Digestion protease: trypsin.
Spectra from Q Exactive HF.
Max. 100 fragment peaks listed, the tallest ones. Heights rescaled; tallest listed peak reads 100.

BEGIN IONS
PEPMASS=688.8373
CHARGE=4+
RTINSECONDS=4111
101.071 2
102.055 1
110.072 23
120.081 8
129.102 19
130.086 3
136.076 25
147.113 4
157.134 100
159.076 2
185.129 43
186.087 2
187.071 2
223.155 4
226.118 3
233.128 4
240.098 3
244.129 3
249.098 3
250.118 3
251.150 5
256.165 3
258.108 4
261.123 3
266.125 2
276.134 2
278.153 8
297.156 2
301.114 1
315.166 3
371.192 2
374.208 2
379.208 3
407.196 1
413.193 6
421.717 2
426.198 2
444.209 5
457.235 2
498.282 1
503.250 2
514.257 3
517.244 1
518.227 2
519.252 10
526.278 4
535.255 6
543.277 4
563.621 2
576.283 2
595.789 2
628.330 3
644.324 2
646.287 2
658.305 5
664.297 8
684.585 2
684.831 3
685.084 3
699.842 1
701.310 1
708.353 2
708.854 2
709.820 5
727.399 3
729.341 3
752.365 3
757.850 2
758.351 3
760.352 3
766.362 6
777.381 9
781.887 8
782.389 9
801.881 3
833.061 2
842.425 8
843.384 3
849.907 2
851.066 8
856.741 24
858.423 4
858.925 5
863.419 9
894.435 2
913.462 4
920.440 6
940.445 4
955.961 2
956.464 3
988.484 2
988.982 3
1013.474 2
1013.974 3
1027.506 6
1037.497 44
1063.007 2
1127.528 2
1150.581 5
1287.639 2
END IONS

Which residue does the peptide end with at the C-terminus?
K = lysine.

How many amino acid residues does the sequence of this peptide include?
23 residues long.

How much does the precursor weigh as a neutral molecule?
The m/z less the proton mass (1.00728), all multiplied by 4, is 2751.320 Da.

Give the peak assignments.
157.134 -> a2, 1037.497 -> y8, 185.129 -> b2, 136.076 -> Imm-Y, 856.741 -> y21+++, 110.072 -> Imm-H, 129.102 -> y1-H2O, 519.252 -> y8++, 863.419 -> y13++, 782.389 -> y12++ iso1, 777.381 -> y6, 781.887 -> y12++, 664.297 -> y5, 120.081 -> Imm-F, 278.153 -> y2, 842.425 -> b8, 413.193 -> internal-FQH, 920.440 -> y14++, 1027.506 -> b10, 535.255 -> y4, 444.209 -> internal-ADKE, 858.925 -> b15++ iso1, 251.150 -> internal-HI, 1150.581 -> y9, 147.113 -> y1, 913.462 -> b9, 526.278 -> internal-FQHI, 223.155 -> internal-HI-CO, 858.423 -> b15++, 233.128 -> internal-PY-CO, 258.108 -> internal-EQ, 940.445 -> y7, 801.881 -> b14++, 514.257 -> b10++, 261.123 -> internal-PY, 685.084 -> p-NH3++++ iso2, 130.086 -> y1-NH3, 956.464 -> y15++ iso1, 628.330 -> b6, 988.982 -> b17++ iso1, 1013.974 -> y16++ iso1, 684.831 -> p-NH3++++ iso1, 244.129 -> internal-DK, 315.166 -> internal-ADK, 240.098 -> internal-EQ-H2O, 256.165 -> b3, 760.352 -> y6-NH3, 727.399 -> b7, 379.208 -> internal-QHI, 833.061 -> y20+++, 503.250 -> internal-PYLE, 187.071 -> internal-AD, 595.789 -> b11++, 421.717 -> b8++, 518.227 -> y4-NH3, 186.087 -> internal-AN, 894.435 -> y22+++, 371.192 -> b4, 1127.528 -> y18++, 101.071 -> Imm-Q, 684.585 -> p-NH3++++, 955.961 -> y15++, 1013.474 -> y16++, 1287.639 -> y10, 266.125 -> internal-QH, 988.484 -> b17++, 849.907 -> b15-NH3++, 1063.007 -> y17++, 276.134 -> internal-FQ, 644.324 -> y10++, 646.287 -> y5-H2O, 708.854 -> y11++ iso1, 374.208 -> internal-IPY, 457.235 -> b9++, 708.353 -> y11++, 159.076 -> internal-AD-CO, 699.842 -> y11-NH3++, 517.244 -> y4-H2O, 407.196 -> y3, 301.114 -> internal-DAN, 102.055 -> Imm-E

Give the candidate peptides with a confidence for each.
ALADKEVDANYFQHIPYLEQEMK
ID confidence: 99%
Lower-ranked matches: none

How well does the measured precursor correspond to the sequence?
Theory gives m/z 688.8376; the error is then -0.5 ppm.

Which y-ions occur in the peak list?
y1, y2, y3, y4, y5, y6, y7, y8, y9, y10, y11, y12, y13, y14, y15, y16, y17, y18, y20, y21 and y22.